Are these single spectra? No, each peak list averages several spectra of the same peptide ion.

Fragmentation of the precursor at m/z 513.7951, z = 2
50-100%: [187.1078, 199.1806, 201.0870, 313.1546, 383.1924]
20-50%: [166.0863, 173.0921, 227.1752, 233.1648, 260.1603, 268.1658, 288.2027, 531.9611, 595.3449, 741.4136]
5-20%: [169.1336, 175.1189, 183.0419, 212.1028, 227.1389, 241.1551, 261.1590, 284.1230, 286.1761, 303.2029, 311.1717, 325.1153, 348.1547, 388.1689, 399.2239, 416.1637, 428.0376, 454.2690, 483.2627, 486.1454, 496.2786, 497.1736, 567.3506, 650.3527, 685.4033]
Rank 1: SVVPVADVLQ - 0.90
PTMs: none
Elemental formula: C46H79N11O15
Intensity explained: 32%
Protein match: Asparagine--tRNA ligase (asnS, P0A8M0)
Location: 2-11
Organism: Escherichia coli
Ions assigned: 260.16 (y2), 741.41 (y7), 187.11 (b2), 286.18 (b3), 268.17 (b3-H2O), 650.35 (b7-H2O), 383.19 (int PVAD), 399.22 (int ADVL), 595.34 (int PVADVL)

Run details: Organism of origin: Escherichia coli. Fragmentation: HCD.